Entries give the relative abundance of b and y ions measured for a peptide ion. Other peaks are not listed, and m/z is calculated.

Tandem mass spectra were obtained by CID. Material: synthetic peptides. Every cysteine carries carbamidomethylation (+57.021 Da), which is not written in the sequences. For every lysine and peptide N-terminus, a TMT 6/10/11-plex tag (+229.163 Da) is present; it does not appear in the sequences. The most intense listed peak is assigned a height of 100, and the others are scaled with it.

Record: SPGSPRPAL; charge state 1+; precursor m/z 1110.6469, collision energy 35
1) 317.202/3 [b1]
2) 414.255/2 [b2]
3) 471.276/6 [b3]
4) 553.346/26 [y5]
5) 558.308/42 [b4]
6) 640.378/6 [y6]
7) 655.361/3 [b5]
8) 697.399/4 [y7]
9) 794.452/87 [y8]
10) 811.462/100 [b6]
11) 908.515/2 [b7]
12) 979.552/38 [b8]

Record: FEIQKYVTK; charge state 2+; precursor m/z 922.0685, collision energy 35
1) 376.276/69 [y1]
2) 377.239/15 [b1]
3) 477.323/76 [y2]
4) 506.281/69 [b2]
5) 548.860/7 [y5(2+)]
6) 552.845/6 [b5(2+)]
7) 576.392/37 [y3]
8) 612.889/19 [y6(2+)]
9) 619.365/44 [b3]
10) 634.376/45 [b6(2+)]
11) 669.431/100 [y7(2+)]
12) 683.910/46 [b7(2+)]
13) 733.953/24 [y8(2+)]
14) 734.434/36 [b8(2+)]
15) 739.455/62 [y4]
16) 747.424/31 [b4]
17) 1096.713/50 [y5]
18) 1104.682/54 [b5]
19) 1224.772/72 [y6]
20) 1267.745/69 [b6]
21) 1337.856/70 [y7]
22) 1366.813/91 [b7]
23) 1466.898/40 [y8]
24) 1467.861/78 [b8]

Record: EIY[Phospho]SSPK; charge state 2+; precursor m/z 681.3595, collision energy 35
1) 359.213/57 [b1]
2) 376.276/46 [y1]
3) 445.715/3 [y5(2+)]
4) 472.297/31 [b2]
5) 473.328/100 [y2]
6) 502.257/7 [y6(2+)]
7) 560.361/18 [y3]
8) 647.393/24 [y4]
9) 715.327/14 [b3]
10) 802.359/11 [b4]
11) 889.391/24 [b5]
12) 890.422/35 [y5]
13) 986.443/23 [b6]
14) 1003.506/50 [y6]

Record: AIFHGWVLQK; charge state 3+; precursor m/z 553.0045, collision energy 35
1) 309.213/2 [y3(2+)]
2) 349.713/12 [b4(2+)]
3) 358.747/2 [y4(2+)]
4) 376.276/35 [y1]
5) 378.224/41 [b5(2+)]
6) 414.291/3 [b2]
7) 451.787/2 [y5(2+)]
8) 471.263/76 [b6(2+)]
9) 480.297/2 [y6(2+)]
10) 504.334/65 [y2]
11) 520.798/100 [b7(2+)]
12) 561.360/12 [b3]
13) 577.340/47 [b8(2+)]
14) 617.418/94 [y3]
15) 641.369/32 [b9(2+)]
16) 698.419/16 [b4]
17) 716.487/38 [y4]
18) 755.440/11 [b5]
19) 902.566/4 [y5]
20) 941.519/2 [b6]
21) 959.588/6 [y6]
22) 1040.588/1 [b7]

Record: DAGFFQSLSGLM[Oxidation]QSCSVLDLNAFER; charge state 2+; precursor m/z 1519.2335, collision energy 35
1) 451.230/4 [y3]
2) 473.256/3 [b3]
3) 522.267/4 [y4]
4) 620.324/12 [b4]
5) 636.310/12 [y5]
6) 749.394/100 [y6]
7) 767.393/22 [b5]
8) 864.421/23 [y7]
9) 895.451/28 [b6]
10) 928.438/2 [y16(2+)]
11) 971.953/2 [y17(2+)]
12) 977.505/22 [y8]
13) 982.483/19 [b7]
14) 1028.495/2 [y18(2+)]
15) 1072.012/2 [y19(2+)]
16) 1076.573/12 [y9]
17) 1095.567/31 [b8]
18) 1136.041/5 [y20(2+)]
19) 1163.605/16 [y10]
20) 1182.599/26 [b9]
21) 1239.621/17 [b10]
22) 1283.109/3 [y22(2+)]
23) 1311.620/3 [y23(2+)]
24) 1323.636/15 [y11]
25) 1347.139/2 [y24(2+)]
26) 1352.705/34 [b11]
27) 1410.668/24 [y12]
28) 1499.740/1 [b12]
29) 1538.727/7 [y13]
30) 1627.799/12 [b13]
31) 1685.762/19 [y14]
32) 1714.831/6 [b14]
33) 1798.846/4 [y15]
34) 1855.868/19 [y16]
35) 1874.861/4 [b15]
36) 1942.900/14 [y17]
37) 1961.893/2 [b16]

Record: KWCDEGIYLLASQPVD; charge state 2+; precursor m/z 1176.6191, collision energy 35
1) 330.166/1 [y3]
2) 458.225/1 [y4]
3) 587.428/4 [b1]
4) 616.294/2 [y6]
5) 729.378/2 [y7]
6) 755.892/44 [b8(2+)]
7) 773.507/2 [b2]
8) 812.434/76 [b9(2+)]
9) 842.462/2 [y8]
10) 868.976/79 [b10(2+)]
11) 904.495/83 [b11(2+)]
12) 933.538/3 [b3]
13) 948.010/29 [b12(2+)]
14) 1005.525/3 [y9]
15) 1012.040/100 [b13(2+)]
16) 1048.565/20 [b4]
17) 1060.566/6 [b14(2+)]
18) 1110.100/32 [b15(2+)]
19) 1118.609/5 [y10]
20) 1177.608/1 [b5]
21) 1234.629/2 [b6]
22) 1304.673/1 [y12]
23) 1347.713/16 [b7]
24) 1510.776/9 [b8]
25) 1623.860/12 [b9]
26) 1736.945/15 [b10]
27) 1807.982/10 [b11]
28) 1895.014/6 [b12]

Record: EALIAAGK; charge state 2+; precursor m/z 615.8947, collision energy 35
1) 359.213/31 [b1]
2) 376.276/13 [y1]
3) 430.250/45 [b2]
4) 433.297/44 [y2]
5) 504.334/49 [y3]
6) 543.334/88 [b3]
7) 575.371/100 [y4]
8) 656.418/69 [b4]
9) 688.456/62 [y5]
10) 727.455/46 [b5]
11) 798.492/30 [b6]
12) 801.540/30 [y6]
13) 855.514/7 [b7]
14) 872.577/36 [y7]

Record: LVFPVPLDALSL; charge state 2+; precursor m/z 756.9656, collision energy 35
1) 343.254/23 [b1]
2) 442.323/54 [b2]
3) 518.282/8 [y5]
4) 589.391/31 [b3]
5) 631.366/15 [y6]
6) 686.444/8 [b4]
7) 728.419/77 [y7]
8) 785.512/100 [b5]
9) 924.540/19 [y9]
10) 995.649/12 [b7]
11) 1071.609/31 [y10]
12) 1181.713/12 [b9]
13) 1294.797/8 [b10]

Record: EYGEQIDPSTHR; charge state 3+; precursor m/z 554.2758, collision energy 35
1) 175.119/4 [y1]
2) 299.159/46 [y5(2+)]
3) 312.178/3 [y2]
4) 356.672/15 [y6(2+)]
5) 359.213/5 [b1]
6) 413.226/10 [y3]
7) 477.244/5 [y8(2+)]
8) 500.258/13 [y4]
9) 522.276/23 [b2]
10) 541.765/6 [y9(2+)]
11) 570.276/1 [y10(2+)]
12) 579.298/17 [b3]
13) 597.310/100 [y5]
14) 651.807/4 [y11(2+)]
15) 708.340/38 [b4]
16) 712.337/39 [y6]
17) 743.854/7 [b11(2+)]
18) 825.421/12 [y7]
19) 836.399/45 [b5]
20) 949.483/7 [b6]
21) 1064.510/16 [b7]

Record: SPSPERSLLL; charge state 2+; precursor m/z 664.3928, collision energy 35
1) 245.186/3 [y2]
2) 317.202/43 [b1]
3) 365.727/5 [y6(2+)]
4) 414.255/2 [b2]
5) 442.245/24 [b6(2+)]
6) 485.761/12 [b7(2+)]
7) 501.287/25 [b3]
8) 506.295/3 [y9(2+)]
9) 542.303/30 [b8(2+)]
10) 598.340/55 [b4]
11) 601.403/29 [y5]
12) 727.382/28 [b5]
13) 730.446/1 [y6]
14) 827.499/13 [y7]
15) 914.531/5 [y8]
16) 970.516/1 [b7]
17) 1011.583/100 [y9]
18) 1083.600/5 [b8]
19) 1196.684/1 [b9]

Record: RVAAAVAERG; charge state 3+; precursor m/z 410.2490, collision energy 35
1) 193.639/11 [b1(2+)]
2) 216.614/2 [y4(2+)]
3) 232.140/32 [y2]
4) 243.174/18 [b2(2+)]
5) 266.148/4 [y5(2+)]
6) 278.692/13 [b3(2+)]
7) 301.666/1 [y6(2+)]
8) 314.211/12 [b4(2+)]
9) 337.185/2 [y7(2+)]
10) 349.729/20 [b5(2+)]
11) 361.183/11 [y3]
12) 372.704/8 [y8(2+)]
13) 386.271/41 [b1]
14) 399.263/29 [b6(2+)]
15) 422.238/2 [y9(2+)]
16) 432.220/64 [y4]
17) 434.782/49 [b7(2+)]
18) 485.340/29 [b2]
19) 499.303/100 [b8(2+)]
20) 531.289/35 [y5]
21) 556.377/16 [b3]
22) 602.326/26 [y6]
23) 627.414/3 [b4]
24) 673.363/11 [y7]
25) 698.451/8 [b5]
26) 744.400/4 [y8]
27) 797.519/3 [b6]
28) 843.468/4 [y9]
29) 868.557/2 [b7]

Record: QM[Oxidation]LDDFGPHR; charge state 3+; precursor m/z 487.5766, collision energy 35
1) 175.119/8 [y1]
2) 205.119/8 [y3(2+)]
3) 233.630/7 [y4(2+)]
4) 307.164/37 [y5(2+)]
5) 312.178/4 [y2]
6) 358.229/8 [b1]
7) 364.677/14 [y6(2+)]
8) 409.231/20 [y3]
9) 422.191/3 [y7(2+)]
10) 466.252/100 [y4]
11) 478.733/8 [y8(2+)]
12) 505.264/20 [b2]
13) 613.320/10 [y5]
14) 618.348/7 [b3]
15) 643.805/14 [b9(2+)]
16) 728.347/12 [y6]
17) 733.375/10 [b4]
18) 843.374/6 [y7]
19) 848.402/28 [b5]
20) 995.471/2 [b6]
21) 1052.492/2 [b7]